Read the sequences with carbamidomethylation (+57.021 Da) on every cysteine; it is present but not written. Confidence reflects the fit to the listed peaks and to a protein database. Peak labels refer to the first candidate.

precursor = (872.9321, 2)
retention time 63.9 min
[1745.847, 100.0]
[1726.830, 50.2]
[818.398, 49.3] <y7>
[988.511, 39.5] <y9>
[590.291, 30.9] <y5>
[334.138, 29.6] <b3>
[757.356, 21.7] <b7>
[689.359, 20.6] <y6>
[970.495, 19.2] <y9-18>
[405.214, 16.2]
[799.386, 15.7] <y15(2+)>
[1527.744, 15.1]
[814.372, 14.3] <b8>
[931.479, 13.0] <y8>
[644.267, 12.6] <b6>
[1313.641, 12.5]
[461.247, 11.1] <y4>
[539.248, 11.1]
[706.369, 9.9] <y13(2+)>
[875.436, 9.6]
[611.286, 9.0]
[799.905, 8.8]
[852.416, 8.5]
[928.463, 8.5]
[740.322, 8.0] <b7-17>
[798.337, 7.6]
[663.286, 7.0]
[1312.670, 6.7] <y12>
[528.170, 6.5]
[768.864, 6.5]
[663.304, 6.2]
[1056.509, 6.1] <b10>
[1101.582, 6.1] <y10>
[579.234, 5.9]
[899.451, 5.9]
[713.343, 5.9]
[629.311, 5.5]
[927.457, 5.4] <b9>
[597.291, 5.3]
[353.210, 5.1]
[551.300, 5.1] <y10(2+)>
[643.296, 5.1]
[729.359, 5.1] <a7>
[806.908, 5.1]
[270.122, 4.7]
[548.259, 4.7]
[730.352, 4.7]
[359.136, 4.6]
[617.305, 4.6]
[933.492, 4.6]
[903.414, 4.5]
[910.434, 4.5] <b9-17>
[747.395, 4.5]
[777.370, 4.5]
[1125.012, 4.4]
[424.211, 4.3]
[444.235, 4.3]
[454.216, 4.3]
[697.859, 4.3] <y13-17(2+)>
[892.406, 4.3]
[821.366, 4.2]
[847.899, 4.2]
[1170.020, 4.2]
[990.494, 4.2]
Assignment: FADVNN[Ammonia-loss]IGLEVETNAR
Posterior probability: 35%
Not ruled out: FADVN[Ammonia-loss]NIGLEVETNAR (prob. 35%)
The fragments leave the site open.
Measured neutral mass: 1743.850 Da

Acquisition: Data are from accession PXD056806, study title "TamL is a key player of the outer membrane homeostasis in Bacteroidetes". The sample material stems from Flavobacterium johnsoniae. Sample conditions: medium: CYE medium. Proteins were proteolysed with trypsin. The spectra were recorded on timsTOF Pro.